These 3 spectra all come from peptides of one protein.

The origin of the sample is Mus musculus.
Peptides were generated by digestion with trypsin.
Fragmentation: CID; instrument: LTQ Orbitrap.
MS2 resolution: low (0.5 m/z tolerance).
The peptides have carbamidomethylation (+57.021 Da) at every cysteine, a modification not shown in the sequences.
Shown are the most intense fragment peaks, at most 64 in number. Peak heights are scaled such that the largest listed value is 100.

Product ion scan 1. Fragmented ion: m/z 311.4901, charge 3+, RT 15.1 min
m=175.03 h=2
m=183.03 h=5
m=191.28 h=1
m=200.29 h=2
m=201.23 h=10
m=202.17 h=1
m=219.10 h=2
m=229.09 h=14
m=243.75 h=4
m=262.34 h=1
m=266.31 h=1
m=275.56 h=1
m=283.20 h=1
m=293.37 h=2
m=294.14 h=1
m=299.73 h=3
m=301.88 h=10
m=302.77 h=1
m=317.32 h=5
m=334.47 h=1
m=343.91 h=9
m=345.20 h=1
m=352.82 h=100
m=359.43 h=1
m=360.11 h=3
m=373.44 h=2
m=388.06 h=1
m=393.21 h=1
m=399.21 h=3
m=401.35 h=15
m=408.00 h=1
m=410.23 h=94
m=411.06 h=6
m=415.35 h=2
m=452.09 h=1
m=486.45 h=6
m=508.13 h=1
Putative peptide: LDAFSHSR (prob. 0.99)
Marked peaks: 352.82 -> y6^2+, 410.23 -> y7^2+, 401.35 -> y7-18^2+, 229.09 -> b2, 201.23 -> a2, 343.91 -> y6-18^2+, 317.32 -> y5^2+, 243.75 -> y4^2+, 399.21 -> y3, 200.29 -> y3^2+

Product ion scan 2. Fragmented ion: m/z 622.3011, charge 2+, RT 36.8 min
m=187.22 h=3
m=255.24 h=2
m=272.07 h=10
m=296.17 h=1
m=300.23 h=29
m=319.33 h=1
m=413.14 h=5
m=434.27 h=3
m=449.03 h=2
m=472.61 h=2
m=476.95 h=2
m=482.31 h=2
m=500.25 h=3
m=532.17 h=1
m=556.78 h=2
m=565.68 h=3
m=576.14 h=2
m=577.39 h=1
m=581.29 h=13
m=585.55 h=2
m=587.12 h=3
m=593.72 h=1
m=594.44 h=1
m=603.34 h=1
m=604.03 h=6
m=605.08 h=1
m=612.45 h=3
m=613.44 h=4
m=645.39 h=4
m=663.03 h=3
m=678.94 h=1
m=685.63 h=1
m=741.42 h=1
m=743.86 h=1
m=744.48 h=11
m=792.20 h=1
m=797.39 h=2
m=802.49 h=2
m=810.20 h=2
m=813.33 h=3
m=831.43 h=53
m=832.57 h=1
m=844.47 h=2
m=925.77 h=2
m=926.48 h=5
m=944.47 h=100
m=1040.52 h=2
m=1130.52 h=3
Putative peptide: LWLSYFDDGK (prob. 0.99)
Marked peaks: 944.47 -> y8, 831.43 -> y7, 300.23 -> b2, 581.29 -> y5, 744.48 -> y6, 272.07 -> a2, 926.48 -> y8-18, 413.14 -> b3, 613.44 -> prec-18^2+, 645.39 -> b5-18, 500.25 -> b4, 187.22 -> y2-17, 813.33 -> y7-18, 434.27 -> y4, 1130.52 -> y9, 565.68 -> y9^2+, 556.78 -> y9-18^2+, 832.57 -> y7 M+1

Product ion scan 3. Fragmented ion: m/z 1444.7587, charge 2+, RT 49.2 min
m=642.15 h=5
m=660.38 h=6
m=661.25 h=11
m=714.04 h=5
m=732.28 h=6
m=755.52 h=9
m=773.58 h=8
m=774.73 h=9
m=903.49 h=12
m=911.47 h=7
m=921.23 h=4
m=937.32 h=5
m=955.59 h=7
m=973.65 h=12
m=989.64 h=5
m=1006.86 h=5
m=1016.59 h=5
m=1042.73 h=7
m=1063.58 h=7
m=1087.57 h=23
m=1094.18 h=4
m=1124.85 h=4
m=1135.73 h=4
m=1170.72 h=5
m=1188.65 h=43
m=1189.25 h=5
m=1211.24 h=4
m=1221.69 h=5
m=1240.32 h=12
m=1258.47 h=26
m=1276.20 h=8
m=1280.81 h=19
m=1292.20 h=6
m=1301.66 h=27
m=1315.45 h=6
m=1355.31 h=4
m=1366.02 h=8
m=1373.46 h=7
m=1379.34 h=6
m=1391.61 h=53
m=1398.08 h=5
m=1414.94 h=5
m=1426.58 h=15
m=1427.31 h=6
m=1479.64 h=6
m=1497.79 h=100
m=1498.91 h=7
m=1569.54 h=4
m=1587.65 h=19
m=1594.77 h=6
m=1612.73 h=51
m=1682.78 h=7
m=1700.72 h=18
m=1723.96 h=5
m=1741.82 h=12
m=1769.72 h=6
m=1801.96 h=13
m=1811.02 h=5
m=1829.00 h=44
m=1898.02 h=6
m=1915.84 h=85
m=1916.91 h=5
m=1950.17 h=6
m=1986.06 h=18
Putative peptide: GLASPAYLSLSSEDPVLTALELSNELAK (prob. 0.99)
Marked peaks: 1497.79 -> y14, 1915.84 -> y18, 1391.61 -> b14, 1612.73 -> y15, 1829.00 -> y17, 1188.65 -> y11, 1301.66 -> y12, 1258.47 -> b13-18, 1087.57 -> y10, 1280.81 -> y24^2+, 1587.65 -> b16, 1700.72 -> b17, 1986.06 -> b20, 1801.96 -> b18, 973.65 -> b10, 903.49 -> y8, 1741.82 -> y16, 661.25 -> y6, 755.52 -> b8-18, 773.58 -> b8, 1498.91 -> y14 M+1, 1682.78 -> b17-18, 1373.46 -> b14-18, 955.59 -> b10-18, 1479.64 -> y14-18, 1898.02 -> y18-18, 660.38 -> b7, 1594.77 -> y15-18, 1170.72 -> y11-18, 1016.59 -> y9, 1723.96 -> y16-18, 1811.02 -> y17-18, 1916.91 -> y18 M+1, 642.15 -> b7-18

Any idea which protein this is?
Short transient receptor potential channel 3 (Trpc3, Q9QZC1).

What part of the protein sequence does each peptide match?
LDAFSHSR (267-274), GLASPAYLSLSSEDPVLTALELSNELAK (282-309), LWLSYFDDGK (754-763).

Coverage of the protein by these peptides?
Residue count: 46 covered of 910 total (5%).